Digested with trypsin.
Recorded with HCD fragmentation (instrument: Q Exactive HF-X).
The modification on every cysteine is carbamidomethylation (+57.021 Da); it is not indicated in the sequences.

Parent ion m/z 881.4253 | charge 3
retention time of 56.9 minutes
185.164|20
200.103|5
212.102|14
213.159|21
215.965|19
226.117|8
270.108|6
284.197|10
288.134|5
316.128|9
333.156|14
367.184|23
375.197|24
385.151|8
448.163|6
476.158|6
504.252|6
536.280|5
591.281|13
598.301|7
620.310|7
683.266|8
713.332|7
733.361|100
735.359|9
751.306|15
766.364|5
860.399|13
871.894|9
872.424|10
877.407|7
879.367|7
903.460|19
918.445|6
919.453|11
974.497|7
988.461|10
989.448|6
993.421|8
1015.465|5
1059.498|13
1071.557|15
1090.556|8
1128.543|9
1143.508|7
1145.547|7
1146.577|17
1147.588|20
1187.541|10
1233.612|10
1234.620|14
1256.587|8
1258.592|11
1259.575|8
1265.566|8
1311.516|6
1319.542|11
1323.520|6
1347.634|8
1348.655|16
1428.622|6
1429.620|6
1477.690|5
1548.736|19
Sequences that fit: {"LSELDDRADQLQAGAAQFDTNAHR": "strong, 90%"}
Mods: none
Precursor error: +2.3 ppm
Matched intensity: 12%
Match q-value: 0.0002
Neutral mass: 2641.254 Da
Ion assignments:
598.301: y5+
713.332: y6+
860.399: y7+
988.461: y8+
1059.498: y9+
1187.541: y11+
1258.592: y12+
1015.465: b9+
1143.508: b10+
1256.587: b11+